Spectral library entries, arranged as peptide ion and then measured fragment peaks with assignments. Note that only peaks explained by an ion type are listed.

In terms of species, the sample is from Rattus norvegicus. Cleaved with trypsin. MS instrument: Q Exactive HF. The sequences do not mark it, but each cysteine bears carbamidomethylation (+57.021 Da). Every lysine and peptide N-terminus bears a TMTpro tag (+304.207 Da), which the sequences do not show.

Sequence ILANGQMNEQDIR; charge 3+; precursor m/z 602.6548
<peaks>
158.092;48 <y1-NH3>,
172.072;110 <int. NG>,
175.119;284 <y1>,
186.087;112 <int. AN>,
243.109;103 <int. ANG>,
244.093;52 <int. NE>,
288.203;727 <y2>,
305.215;189 <tag ion>,
390.304;207 <a1>,
403.230;93 <y3>,
418.299;852 <b1>,
531.289;175 <y4>,
531.383;999 <b2>,
642.320;82 <y5-H2O>,
660.332;203 <y5>,
716.464;239 <b4>,
755.475;61 <b5-H2O>,
757.345;156 <y6-NH3>,
773.484;248 <b5>,
774.374;661 <y6>,
873.547;52 <a6>,
884.516;130 <b6-NH3>,
888.389;98 <y7-NH3>,
901.543;143 <b6>,
905.414;601 <y7>,
1016.446;65 <y8-NH3>,
1033.473;67 <y8>,
1090.495;87 <y9>
</peaks>
P(correct): 99%

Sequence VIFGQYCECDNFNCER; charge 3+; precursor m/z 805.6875
<peaks>
120.081;459 <immonium F>,
136.076;795 <immonium Y>,
175.119;215 <y1>,
186.087;108 <int. GQ>,
205.097;49 <int. FG>,
262.086;64 <int. CE-CO>,
272.070;37 <int. CE-H2O>,
290.081;117 <int. CE>,
304.162;80 <y2>,
305.215;137 <tag ion>,
324.102;54 <int. YC>,
333.156;64 <int. FGQ>,
376.288;142 <a1>,
390.109;31 <int. CDN>,
404.283;549 <b1>,
447.166;32 <y3-NH3>,
464.193;152 <y3>,
489.372;37 <a2>,
517.368;944 <b2>,
561.209;71 <y4-NH3>,
578.236;269 <y4>,
636.442;62 <a3>,
664.437;653 <b3>,
721.458;417 <b4>,
725.304;250 <y5>,
821.522;199 <a5>,
822.322;90 <y6-NH3>,
839.347;488 <y6>,
849.517;999 <b5>,
937.348;70 <y7-NH3>,
954.374;329 <y7>,
984.585;83 <a6>,
1012.581;246 <b6>,
1097.381;88 <y8-NH3>,
1114.405;525 <y8>,
1172.611;45 <b7>,
1243.448;417 <y9>,
1301.653;44 <b8>,
1386.456;105 <y10-NH3>,
1403.478;338 <y10>
</peaks>
P(correct): 99%

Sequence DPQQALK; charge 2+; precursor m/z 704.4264
<peaks>
305.215;193 <tag ion>,
354.177;37 <int. PQQ>,
420.242;751 <b1>,
425.215;48 <int. PQQA>,
451.320;342 <y1>,
538.298;31 <int. PQQAL>,
564.404;136 <y2>,
617.362;30 <a3>,
635.442;146 <y3>,
645.353;82 <b3>,
695.914;35 <parent-NH3++>,
745.420;26 <a4>,
746.474;31 <y4-NH3>,
763.500;97 <y4>,
773.412;113 <b4>,
844.449;131 <b5>,
957.531;124 <b6>,
971.587;31 <y6-NH3>,
988.612;716 <y6>,
1407.850;999 <parent>
</peaks>
P(correct): 99%

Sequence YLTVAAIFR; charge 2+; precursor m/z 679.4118
<peaks>
120.081;111 <immonium F>,
136.076;38 <immonium Y>,
158.093;22 <y1-NH3>,
175.119;99 <y1>,
305.161;60 <y2-NH3>,
305.215;38 <tag ion>,
418.246;24 <y3-NH3>,
440.284;30 <a1>,
468.278;48 <b1>,
581.363;28 <b2>,
664.399;32 <b3-H2O>,
682.410;72 <b3>,
777.465;40 <y7>,
781.480;61 <b4>,
852.515;83 <b5>,
890.547;102 <y8>,
923.552;110 <b6>,
1036.641;33 <b7>,
1357.811;999 <parent>
</peaks>
P(correct): 99%